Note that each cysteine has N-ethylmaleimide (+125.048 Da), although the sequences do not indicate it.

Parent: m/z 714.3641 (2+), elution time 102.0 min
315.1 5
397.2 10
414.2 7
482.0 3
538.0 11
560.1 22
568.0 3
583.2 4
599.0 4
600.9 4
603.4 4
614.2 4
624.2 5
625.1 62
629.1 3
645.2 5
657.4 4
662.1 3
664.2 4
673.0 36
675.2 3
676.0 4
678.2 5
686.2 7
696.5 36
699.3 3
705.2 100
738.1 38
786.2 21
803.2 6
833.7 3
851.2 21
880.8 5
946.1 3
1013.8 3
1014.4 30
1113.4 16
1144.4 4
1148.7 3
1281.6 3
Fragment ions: 705.2 -> precursor-H2O(2+), 625.1 -> y5, 738.1 -> y6, 673.0 -> b5-NH3, 1014.4 -> y8, 560.1 -> b4-NH3, 786.2 -> b6-NH3, 851.2 -> y7, 1113.4 -> y9, 538.0 -> y4, 397.2 -> b3-NH3, 414.2 -> b3, 803.2 -> b6, 315.1 -> b2, 662.1 -> a5
Best match: QWVYLLSFEDK 99%
Modified residues: none; Theoretical neutral mass: 1426.7133 Da; Precursor mass error: +0.3 ppm; Matched intensity: 75%; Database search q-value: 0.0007; Neutral mass: 1426.714 Da; Order taken from the database: Q1-W2, F8-K11

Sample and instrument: Enzymatic digestion was performed using trypsin. Data were collected with CID fragmentation on Orbitrap Fusion Lumos. Fragment masses are of low resolution, good to about 0.5 m/z.